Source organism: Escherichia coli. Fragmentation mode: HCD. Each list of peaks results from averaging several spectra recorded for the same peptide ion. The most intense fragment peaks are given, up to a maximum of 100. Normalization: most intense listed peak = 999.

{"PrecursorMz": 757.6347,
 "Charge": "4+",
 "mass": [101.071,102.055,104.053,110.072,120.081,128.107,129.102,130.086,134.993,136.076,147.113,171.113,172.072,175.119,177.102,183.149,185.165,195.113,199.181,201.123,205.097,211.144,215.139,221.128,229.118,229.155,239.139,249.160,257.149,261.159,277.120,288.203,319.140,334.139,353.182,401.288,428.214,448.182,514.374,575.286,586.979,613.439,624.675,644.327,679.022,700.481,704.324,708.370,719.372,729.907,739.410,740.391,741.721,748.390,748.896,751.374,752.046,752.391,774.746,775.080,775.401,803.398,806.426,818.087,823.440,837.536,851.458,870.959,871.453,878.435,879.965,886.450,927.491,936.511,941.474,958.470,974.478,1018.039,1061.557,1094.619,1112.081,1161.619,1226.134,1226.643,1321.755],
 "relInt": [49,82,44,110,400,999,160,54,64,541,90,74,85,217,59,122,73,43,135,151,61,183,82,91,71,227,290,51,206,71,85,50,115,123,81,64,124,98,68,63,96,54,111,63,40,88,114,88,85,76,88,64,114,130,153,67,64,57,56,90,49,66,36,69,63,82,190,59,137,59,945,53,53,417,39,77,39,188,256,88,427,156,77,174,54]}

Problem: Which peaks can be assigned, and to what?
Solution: 101.071: imm Q, 102.055: imm E, 110.072: imm H, 120.081: imm F, 136.076: imm Y, 171.113: internal IG, 172.072: internal NG, 175.119: y1, 177.102: internal GF-CO, 201.123: internal VT, 205.097: internal GF, 215.139: b2, 288.203: y2, 319.140: internal NGF, 401.288: y3, 514.374: y4, 586.979: y16³⁺, 613.439: y5, 624.675: y17³⁺, 679.022: y18³⁺, 700.481: y6, 729.907: y12²⁺, 741.721: y20³⁺, 774.746: y21³⁺, 775.080: y21³⁺ isotope, 775.401: y21³⁺ 2nd isotope, 837.536: y7, 851.458: y15²⁺, 870.959: y16-H2O²⁺, 871.453: y16-NH3²⁺, 879.965: y16²⁺, 927.491: y17-H2O²⁺, 936.511: y17²⁺, 1018.039: y18²⁺, 1061.557: y19²⁺, 1094.619: y9, 1112.081: y20²⁺, 1161.619: y21²⁺, 1321.755: y11

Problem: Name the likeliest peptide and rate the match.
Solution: LTNGFE(+43.99)VTSYIGGEGHNLQEHSVILIR, 0.99